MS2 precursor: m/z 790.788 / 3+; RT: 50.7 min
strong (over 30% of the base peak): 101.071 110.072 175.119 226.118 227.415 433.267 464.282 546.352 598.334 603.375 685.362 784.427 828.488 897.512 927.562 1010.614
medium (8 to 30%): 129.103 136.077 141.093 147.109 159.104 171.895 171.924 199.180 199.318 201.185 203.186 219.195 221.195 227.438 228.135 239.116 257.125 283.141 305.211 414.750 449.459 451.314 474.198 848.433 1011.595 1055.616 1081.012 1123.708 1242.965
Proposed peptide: [iTRAQ8plex]-QLGPQVQQIILVSPM[Oxidation]GVSR (confidence 99%)
Modifications: an iTRAQ 8-plex tag on the N-terminus and oxidation on M15; Formula: C97[13C]7H180N29[15N]O30S; Calculated mass: 2369.3408 Da; Share of listed intensity explained: 50%; Residues whose order the peaks leave open: P4-Q5, Q8-L11, V12-P14, M15-S18
Interpreted peaks:
433.267  b1
828.488  b5
603.375  b3
546.352  b2
685.362  y7-CH4SO
927.562  b6
784.427  y8-CH4SO
897.512  y9-CH4SO
101.071  imm(Q)
598.334  y6-CH4SO
175.119  y1
283.141  y5²⁺
305.211  cleaved tag
848.433  y8
1055.616  b7

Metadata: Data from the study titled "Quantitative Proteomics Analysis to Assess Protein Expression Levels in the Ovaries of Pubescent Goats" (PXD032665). The analysed material came from Capra hircus. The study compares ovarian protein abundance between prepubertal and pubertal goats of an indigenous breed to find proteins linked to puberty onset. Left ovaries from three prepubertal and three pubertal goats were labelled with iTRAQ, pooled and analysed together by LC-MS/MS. Sample details: strain: Anhui white goat; material: ovary; itraq mix: prepubertal and pubertal ovaries. Digestion was done with trypsin. Which instrument? Q Exactive HF.